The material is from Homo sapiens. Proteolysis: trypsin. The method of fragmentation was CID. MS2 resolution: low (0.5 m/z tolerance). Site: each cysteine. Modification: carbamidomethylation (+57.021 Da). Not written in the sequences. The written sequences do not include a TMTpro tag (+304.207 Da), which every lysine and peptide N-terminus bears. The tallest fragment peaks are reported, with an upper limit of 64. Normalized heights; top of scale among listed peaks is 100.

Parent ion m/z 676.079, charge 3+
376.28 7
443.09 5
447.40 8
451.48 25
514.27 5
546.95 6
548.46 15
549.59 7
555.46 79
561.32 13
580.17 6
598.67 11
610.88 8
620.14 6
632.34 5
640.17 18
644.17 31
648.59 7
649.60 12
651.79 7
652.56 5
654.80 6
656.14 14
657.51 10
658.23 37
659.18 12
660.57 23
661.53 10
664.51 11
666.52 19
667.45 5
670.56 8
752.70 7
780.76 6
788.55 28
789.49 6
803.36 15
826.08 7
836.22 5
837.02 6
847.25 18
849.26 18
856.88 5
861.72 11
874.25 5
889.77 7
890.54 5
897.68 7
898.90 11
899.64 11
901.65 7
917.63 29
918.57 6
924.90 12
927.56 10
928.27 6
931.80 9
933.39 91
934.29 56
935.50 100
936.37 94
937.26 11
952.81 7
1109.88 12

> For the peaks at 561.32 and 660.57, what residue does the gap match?
Here the gap is 99.25, a match for valine (V) with its residue mass of 99.07.

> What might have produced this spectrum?
#1 AANVQEPEKK, 99%

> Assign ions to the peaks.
{"b1": 376.28, "b2": 447.40, "y1": 451.48, "y4^2+": 555.46, "b3": 561.32, "y5^2+": 620.14, "b4": 660.57, "b4 iso1": 661.53, "prec-H2O^3+": 670.56, "b5 or b9^2+": 788.55, "y9^2+": 826.08, "b6-H2O": 899.64, "b6": 917.63, "b6 iso1": 918.57, "y4": 1109.88}